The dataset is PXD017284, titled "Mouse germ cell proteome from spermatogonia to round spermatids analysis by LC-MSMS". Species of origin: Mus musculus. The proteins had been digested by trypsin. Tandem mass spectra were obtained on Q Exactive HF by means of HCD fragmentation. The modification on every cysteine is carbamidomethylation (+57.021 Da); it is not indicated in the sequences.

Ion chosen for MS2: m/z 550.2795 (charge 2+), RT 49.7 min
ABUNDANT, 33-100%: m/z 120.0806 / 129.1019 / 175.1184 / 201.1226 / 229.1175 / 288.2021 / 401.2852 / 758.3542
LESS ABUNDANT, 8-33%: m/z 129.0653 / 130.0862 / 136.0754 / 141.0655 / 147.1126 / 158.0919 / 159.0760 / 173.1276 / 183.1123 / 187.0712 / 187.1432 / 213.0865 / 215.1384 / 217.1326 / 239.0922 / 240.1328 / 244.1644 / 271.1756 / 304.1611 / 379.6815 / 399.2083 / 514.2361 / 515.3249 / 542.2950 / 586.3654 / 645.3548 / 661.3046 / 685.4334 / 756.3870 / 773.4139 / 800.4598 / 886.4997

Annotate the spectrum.
* 120.0806 = imm. F
* 158.0919 = y1-NH3
* 175.1184 = y1
* 201.1226 = a2
* 229.1175 = b2
* 379.6815 = y6++
* 399.2083 = y3
* 514.2361 = y4
* 661.3046 = y5
* 758.3542 = y6

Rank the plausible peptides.
DILPFDHSR - 99%

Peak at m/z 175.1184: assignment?
The identity of the m/z 175.1184 peak is y1: the last residue (R), charge 1+.

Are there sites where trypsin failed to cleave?
The peptide contains none.

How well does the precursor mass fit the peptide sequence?
The computed m/z is 550.2802; the error is therefore -1.2 ppm.

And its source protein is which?
Tyrosine-protein phosphatase non-receptor type 12 (Ptpn12, P35831), residues 66 to 74.